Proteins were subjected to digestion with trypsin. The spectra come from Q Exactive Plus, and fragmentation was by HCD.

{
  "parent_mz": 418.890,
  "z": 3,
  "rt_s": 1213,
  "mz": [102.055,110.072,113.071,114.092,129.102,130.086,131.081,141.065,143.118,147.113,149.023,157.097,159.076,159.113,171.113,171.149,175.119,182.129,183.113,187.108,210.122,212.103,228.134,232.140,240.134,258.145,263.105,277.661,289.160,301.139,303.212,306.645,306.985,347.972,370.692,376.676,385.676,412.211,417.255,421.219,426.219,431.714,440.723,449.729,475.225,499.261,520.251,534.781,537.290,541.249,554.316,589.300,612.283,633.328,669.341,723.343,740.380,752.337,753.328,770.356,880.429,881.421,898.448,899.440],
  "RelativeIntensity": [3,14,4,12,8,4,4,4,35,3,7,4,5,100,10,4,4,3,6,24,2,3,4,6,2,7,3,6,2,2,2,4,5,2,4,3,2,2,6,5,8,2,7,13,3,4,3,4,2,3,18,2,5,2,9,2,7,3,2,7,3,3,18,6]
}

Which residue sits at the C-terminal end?
The residue is lysine (K).

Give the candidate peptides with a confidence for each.
1. SVAVGTADHNRK | 0.99

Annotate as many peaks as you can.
[(159.113, "a2"), (143.118, "int(VA-CO)"), (187.108, "b2"), (554.316, "y4"), (898.448, "y8"), (110.072, "imm(H)"), (449.729, "y8(2+)"), (171.113, "int(VA)"), (669.341, "y5"), (129.102, "y1-H2O"), (258.145, "b3"), (440.723, "y8-H2O(2+)"), (740.380, "y6"), (277.661, "y4(2+)"), (417.255, "y3"), (421.219, "y7(2+)"), (159.076, "int(GT)"), (370.692, "y6(2+)"), (130.086, "y1-NH3"), (157.097, "int(VG)"), (141.065, "int(GT-H2O)"), (534.781, "y10(2+)"), (131.081, "int(GT-CO)"), (228.134, "int(AVG)"), (499.261, "y9(2+)"), (147.113, "y1"), (880.429, "y8-H2O"), (881.421, "y8-NH3"), (240.134, "b3-H2O"), (303.212, "y2"), (537.290, "y4-NH3"), (412.211, "y7-H2O(2+)")]

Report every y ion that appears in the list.
y1, y2, y3, y4, y5, y6, y7, y8, y9 and y10.

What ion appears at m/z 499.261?
Ion: y9(2+). m/z: 499.261. Corresponds to the last 9 residues (VGTADHNRK), charge 2+.

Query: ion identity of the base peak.
The peak at m/z 159.113 comes from a2, that is, the first 2 residues (SV), charge 1+, minus CO.